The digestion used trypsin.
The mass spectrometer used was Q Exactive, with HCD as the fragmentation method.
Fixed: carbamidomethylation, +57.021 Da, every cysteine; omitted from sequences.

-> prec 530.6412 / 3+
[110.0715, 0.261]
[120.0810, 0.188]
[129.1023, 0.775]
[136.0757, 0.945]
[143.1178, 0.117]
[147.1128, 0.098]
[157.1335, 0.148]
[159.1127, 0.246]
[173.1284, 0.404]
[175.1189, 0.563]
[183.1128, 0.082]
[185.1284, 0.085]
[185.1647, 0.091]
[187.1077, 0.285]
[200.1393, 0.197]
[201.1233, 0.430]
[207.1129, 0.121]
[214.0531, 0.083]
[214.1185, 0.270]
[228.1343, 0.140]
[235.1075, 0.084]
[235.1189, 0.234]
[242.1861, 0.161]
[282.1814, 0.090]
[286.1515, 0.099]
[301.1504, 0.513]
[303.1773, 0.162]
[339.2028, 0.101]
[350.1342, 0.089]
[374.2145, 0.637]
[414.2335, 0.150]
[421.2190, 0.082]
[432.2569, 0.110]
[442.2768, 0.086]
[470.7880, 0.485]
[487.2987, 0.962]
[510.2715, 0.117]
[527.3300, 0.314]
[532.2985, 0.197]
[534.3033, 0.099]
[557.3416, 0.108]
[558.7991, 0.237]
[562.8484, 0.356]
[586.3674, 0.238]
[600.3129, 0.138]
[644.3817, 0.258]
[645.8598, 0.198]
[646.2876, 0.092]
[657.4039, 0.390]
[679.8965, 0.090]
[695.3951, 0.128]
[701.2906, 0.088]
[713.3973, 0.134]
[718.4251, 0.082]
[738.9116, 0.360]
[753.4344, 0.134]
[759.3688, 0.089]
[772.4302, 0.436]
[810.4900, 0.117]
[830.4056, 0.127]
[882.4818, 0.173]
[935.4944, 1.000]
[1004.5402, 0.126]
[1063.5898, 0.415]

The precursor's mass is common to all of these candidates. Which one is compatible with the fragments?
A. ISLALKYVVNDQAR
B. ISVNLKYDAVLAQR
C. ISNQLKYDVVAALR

B, ISVNLKYDAVLAQR.

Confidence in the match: 99%
Fragment assignments: 175.1189 -> y1, 303.1773 -> y2, 374.2145 -> y3, 487.2987 -> y4, 586.3674 -> y5, 657.4039 -> y6, 772.4302 -> y7, 935.4944 -> y8, 1063.5898 -> y9, 532.2985 -> y9^2+, 645.8598 -> y11^2+, 695.3951 -> y12^2+, 738.9116 -> y13^2+, 201.1233 -> b2, 414.2335 -> b4, 1004.5402 -> b9, 286.1515 -> y2-NH3, 183.1128 -> b2-H2O, 282.1814 -> b3-H2O, 173.1284 -> a2, 157.1335 -> int(LA-CO), 159.1127 -> int(SV-CO), 185.1284 -> int(LA), 187.1077 -> int(SV), 200.1393 -> int(NL-CO), 214.1185 -> int(VN), 228.1343 -> int(NL), 242.1861 -> int(LK), 301.1504 -> int(SVN), 350.1342 -> int(YDA), 136.0757 -> imm Y